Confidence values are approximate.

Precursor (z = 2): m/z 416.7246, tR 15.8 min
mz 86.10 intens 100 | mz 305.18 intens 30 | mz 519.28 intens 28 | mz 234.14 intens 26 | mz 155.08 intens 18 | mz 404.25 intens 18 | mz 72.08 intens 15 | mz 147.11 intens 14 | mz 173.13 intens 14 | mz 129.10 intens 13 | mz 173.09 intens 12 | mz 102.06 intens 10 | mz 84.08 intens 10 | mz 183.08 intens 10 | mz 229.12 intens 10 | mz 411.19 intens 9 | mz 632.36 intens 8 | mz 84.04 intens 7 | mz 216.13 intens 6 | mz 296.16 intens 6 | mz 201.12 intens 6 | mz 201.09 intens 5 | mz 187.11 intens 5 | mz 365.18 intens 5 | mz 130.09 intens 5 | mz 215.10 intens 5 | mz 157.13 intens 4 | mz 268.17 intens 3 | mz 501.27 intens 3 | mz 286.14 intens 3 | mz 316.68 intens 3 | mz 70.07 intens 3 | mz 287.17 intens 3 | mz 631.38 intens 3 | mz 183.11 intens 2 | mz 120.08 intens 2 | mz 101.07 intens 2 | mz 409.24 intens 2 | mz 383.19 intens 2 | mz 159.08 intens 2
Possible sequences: {"EALDVASK": 0.99}
PTMs: none
Formula: C35H61N9O14
Theoretical neutral mass: 831.4338 Da
Source protein: Glutamine synthetase (Cthe_0202, A3DBW4)
Location: 388-395
Measured neutral mass: 831.435 Da
Stretches of unproven order: E1-A2
Marked peaks:
mz 86.10 intens 100 [imm(L/I)] | mz 305.18 intens 30 [y3] | mz 519.28 intens 28 [y5] | mz 234.14 intens 26 [y2] | mz 155.08 intens 18 [n/a] | mz 404.25 intens 18 [y4] | mz 72.08 intens 15 [imm(V)] | mz 147.11 intens 14 [y1] | mz 173.13 intens 14 [n/a] | mz 129.10 intens 13 [y1-H2O] | mz 173.09 intens 12 [a2] | mz 102.06 intens 10 [a1] | mz 84.08 intens 10 [imm(K-NH3)] | mz 183.08 intens 10 [b2-H2O] | mz 229.12 intens 10 [LD internal] | mz 411.19 intens 9 [b4-H2O] | mz 632.36 intens 8 [y6] | mz 84.04 intens 7 [imm(E-H2O)] | mz 216.13 intens 6 [y2-H2O] | mz 296.16 intens 6 [b3-H2O] | mz 201.12 intens 6 [LD-CO internal] | mz 201.09 intens 5 [b2] | mz 187.11 intens 5 [DV-CO internal] | mz 365.18 intens 5 [n/a] | mz 130.09 intens 5 [y1-NH3] | mz 215.10 intens 5 [DV internal] | mz 157.13 intens 4 [n/a] | mz 268.17 intens 3 [n/a] | mz 501.27 intens 3 [y5-H2O] | mz 286.14 intens 3 [DVA internal] | mz 316.68 intens 3 [y6²⁺] | mz 70.07 intens 3 [n/a] | mz 287.17 intens 3 [y3-H2O] | mz 631.38 intens 3 [n/a] | mz 183.11 intens 2 [n/a] | mz 120.08 intens 2 [n/a] | mz 101.07 intens 2 [n/a] | mz 409.24 intens 2 [n/a] | mz 383.19 intens 2 [n/a] | mz 159.08 intens 2 [AS internal]

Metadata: Sample conditions: organism: SEM1b microbial consortium (Ruminiclostridium thermocellum, Coprothermobacter proteolyticus, Methanothermobacter thermautotrophicus and others); material: cells from culture; medium: spruce cellulose medium; time: 23 h. Proteolysis: trypsin. These are HCD spectra acquired on Q Exactive.